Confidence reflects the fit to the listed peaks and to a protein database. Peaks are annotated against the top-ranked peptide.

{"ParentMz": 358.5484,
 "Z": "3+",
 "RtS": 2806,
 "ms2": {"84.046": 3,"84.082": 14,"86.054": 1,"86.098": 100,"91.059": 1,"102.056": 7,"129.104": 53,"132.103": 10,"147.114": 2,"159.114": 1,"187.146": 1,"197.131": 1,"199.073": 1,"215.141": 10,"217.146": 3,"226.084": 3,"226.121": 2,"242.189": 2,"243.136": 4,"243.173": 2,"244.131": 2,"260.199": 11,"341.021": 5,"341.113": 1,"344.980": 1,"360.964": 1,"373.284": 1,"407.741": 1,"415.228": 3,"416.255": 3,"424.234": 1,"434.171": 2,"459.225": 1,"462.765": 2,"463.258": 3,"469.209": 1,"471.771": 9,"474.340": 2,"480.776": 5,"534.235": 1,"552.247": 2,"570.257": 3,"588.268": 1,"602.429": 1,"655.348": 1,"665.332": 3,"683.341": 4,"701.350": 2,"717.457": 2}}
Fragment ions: 132.103 (y1 +L), 260.199 (y2 +K), 373.284 (y3 +I), 187.146 (y3++), 602.429 (y5 +KT), 717.457 (y6 +D), 416.255 (y7++ +N), 480.776 (y8++ +E), 243.136 (b2 +LE), 701.350 (b6), 471.771 (b8++ +IK), 242.189 (y2-H2O), 243.173 (y2-NH3), 407.741 (y7-NH3++), 683.341 (b6-H2O), 462.765 (b8-H2O++), 463.258 (b8-NH3++), 215.141 (a2), 244.131 (int DK), 459.225 (int NDKT), 84.046 (immonium E-H2O), 84.082 (immonium K-NH3), 86.098 (immonium L/I), 102.056 (immonium E)
Best match: LENDKTIKL (99%)
Chemical formula: C47H84N12O16 | Precursor mass error: +9.8 ppm | Cleavages seen: 7 of 8 | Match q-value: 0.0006 | Measured neutral mass: 1072.623 Da | Order not shown by the fragments: K5-T6

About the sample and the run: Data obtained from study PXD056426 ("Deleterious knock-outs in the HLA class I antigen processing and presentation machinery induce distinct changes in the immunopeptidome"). Organism(s): Homo sapiens. Sample conditions: strain: HAP1; material: cultured cells; extract: HLA class I immunopeptides (W6/32 immunoprecipitation). The experiment did not involve protease digestion of the sample. These are HCD spectra acquired on Q Exactive HF.